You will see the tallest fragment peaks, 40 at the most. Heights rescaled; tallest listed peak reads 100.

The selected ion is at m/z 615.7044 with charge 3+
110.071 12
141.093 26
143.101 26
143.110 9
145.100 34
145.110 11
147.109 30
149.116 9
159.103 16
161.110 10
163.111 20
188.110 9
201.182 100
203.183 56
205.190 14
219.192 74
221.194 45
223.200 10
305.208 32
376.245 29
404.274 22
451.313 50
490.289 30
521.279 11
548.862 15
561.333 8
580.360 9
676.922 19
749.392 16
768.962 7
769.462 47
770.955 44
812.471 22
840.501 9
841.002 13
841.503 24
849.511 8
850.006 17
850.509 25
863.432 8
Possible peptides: {"[+304.2054]-SEIDNVK[+304.2054]K[+304.2054]": "90%"}
PTMs: an iTRAQ 8-plex tag on the N-terminus, an iTRAQ 8-plex tag on K7 and an iTRAQ 8-plex tag on K8
Explained intensity: 14%
Bonds covered: 4 of 7
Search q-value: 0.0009
Source protein: Keratin, type II cytoskeletal 1 (KRT1, P04264)
Neutral mass: 1844.091 Da
Stretches of unproven order: S1-E2, I3-D4, V6-K7
Peak identities:
m/z 451.31: y1
m/z 305.21: tag ion
m/z 749.39: b4
m/z 548.86: y4++
m/z 521.28: b2
m/z 863.43: b5

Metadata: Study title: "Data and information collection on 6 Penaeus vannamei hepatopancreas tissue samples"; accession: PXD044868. The sample was taken from Penaeus vannamei. Sample details: material: hepatopancreas; treatment: white spot syndrome virus infection; time: 12 h post infection. Enzyme: trypsin. Run on Q Exactive HF.